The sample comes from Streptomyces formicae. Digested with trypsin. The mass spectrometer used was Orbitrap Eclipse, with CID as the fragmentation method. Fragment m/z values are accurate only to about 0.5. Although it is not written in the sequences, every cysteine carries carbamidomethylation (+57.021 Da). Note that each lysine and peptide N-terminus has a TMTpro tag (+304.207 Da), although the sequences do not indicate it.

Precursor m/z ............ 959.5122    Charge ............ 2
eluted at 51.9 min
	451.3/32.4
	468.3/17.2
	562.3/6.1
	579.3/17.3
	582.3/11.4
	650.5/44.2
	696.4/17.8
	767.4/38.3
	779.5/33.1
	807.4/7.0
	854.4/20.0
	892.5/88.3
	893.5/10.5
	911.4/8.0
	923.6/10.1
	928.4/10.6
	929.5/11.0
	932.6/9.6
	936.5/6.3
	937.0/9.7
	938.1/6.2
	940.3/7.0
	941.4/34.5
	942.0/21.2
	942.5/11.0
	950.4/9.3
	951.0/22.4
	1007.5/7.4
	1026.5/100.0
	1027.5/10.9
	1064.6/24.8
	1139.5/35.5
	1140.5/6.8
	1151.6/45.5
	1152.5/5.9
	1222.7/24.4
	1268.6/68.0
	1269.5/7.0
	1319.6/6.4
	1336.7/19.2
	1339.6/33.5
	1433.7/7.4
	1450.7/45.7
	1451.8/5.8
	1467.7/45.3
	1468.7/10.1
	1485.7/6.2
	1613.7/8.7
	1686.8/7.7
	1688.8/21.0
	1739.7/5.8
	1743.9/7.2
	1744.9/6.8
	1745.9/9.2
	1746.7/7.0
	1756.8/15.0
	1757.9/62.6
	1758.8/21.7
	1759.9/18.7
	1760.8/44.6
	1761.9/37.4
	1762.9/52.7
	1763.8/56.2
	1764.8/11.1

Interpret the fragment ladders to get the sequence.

Given a precursor m/z of 959.5122 and a charge of 2+, the neutral mass equals 1917.010 Da.

y ions: C-terminus first, starting mass water plus a proton (19.018):
y1 451.3: +432.3 = K(+304.21)
y2 579.3: +128.0 = Q
y3 650.5: +71.2 = A
y4 779.5: +129.0 = E
y5 892.5: +113.0 = L/I
y6 1007.5: +115.0 = D
y7 1064.6: +57.1 = G
y8 1151.6: +87.0 = S
y9 1222.7: +71.1 = A
y10 1336.7: +114.0 = N
y11 1450.7: +114.0 = N
From the last y ion to the whole peptide (MH+): 467.3 = Y with the terminal +304.21

b series, N-terminal residue first, counted from a proton (1.007):
b1 468.3: +467.3 = Y with the terminal +304.21
b2 582.3: +114.0 = N
b3 696.4: +114.1 = N
b4 767.4: +71.0 = A
b5 854.4: +87.0 = S
b6 911.4: +57.0 = G
b7 1026.5: +115.1 = D
b8 1139.5: +113.0 = L/I
b9 1268.6: +129.1 = E
b10 1339.6: +71.0 = A
b11 1467.7: +128.1 = Q
Remainder from the last b ion to MH+ minus water: 432.3 = K(+304.21)

Result: YNNASGDIEAQK, 1917.009 Da (calculated). The mass differences alone cannot distinguish L from I.

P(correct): 0.99
Explained peaks: 1026.5 b7 | 892.5 y5 | 1268.6 b9 | 1450.7 y11 | 1151.6 y8 | 1467.7 b11 | 650.5 y3 | 767.4 b4 | 1139.5 b8 | 1339.6 b10 | 779.5 y4 | 451.3 y1 | 1064.6 y7 | 1222.7 y9 | 854.4 b5 | 1336.7 y10 | 696.4 b3 | 579.3 y2 | 468.3 b1 | 582.3 b2 | 1027.5 b7 iso1 | 893.5 y5 iso1 | 1468.7 b11 iso1 | 950.4 precursor-H2O^2 | 911.4 b6 | 1433.7 y11-NH3 | 1007.5 y6 | 1269.5 b9 iso1 | 1140.5 b8 iso1 | 1319.6 y10-NH3 | 562.3 y2-NH3 | 1152.5 y8 iso1 | 1451.8 y11 iso1